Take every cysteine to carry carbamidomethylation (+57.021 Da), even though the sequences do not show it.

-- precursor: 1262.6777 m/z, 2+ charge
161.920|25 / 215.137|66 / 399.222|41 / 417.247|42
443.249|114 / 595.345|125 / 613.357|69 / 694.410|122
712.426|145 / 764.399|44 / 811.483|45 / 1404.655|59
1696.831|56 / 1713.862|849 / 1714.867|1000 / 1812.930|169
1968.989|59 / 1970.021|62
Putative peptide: TLVELGVVPVINENDTVVTDEIR [probable, 90%]
PTMs: none; Chemical formula: C110H186N28O39; Precursor mass error: -0.9 ppm; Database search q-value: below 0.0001; Taxon: Pseudomonas aeruginosa
Peak labels:
1714.87: y15 13C
1713.86: y15
1812.93: y16
712.43: b7
595.35: b6-H2O
694.41: b7-H2O
443.25: b4
613.36: b6
215.14: b2
1968.99: y18
1404.66: y12
1696.83: y15-NH3
811.48: b8
417.25: y3
399.22: int VELG

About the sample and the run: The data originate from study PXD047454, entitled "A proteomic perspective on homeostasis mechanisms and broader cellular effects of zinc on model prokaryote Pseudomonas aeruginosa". Sample origin: Pseudomonas aeruginosa PAO1. Recorded for this sample: material: cells; medium: M9 minimal medium; time: 16 h (mid-log phase). The digesting enzyme was trypsin. Acquisition instrument: Q Exactive.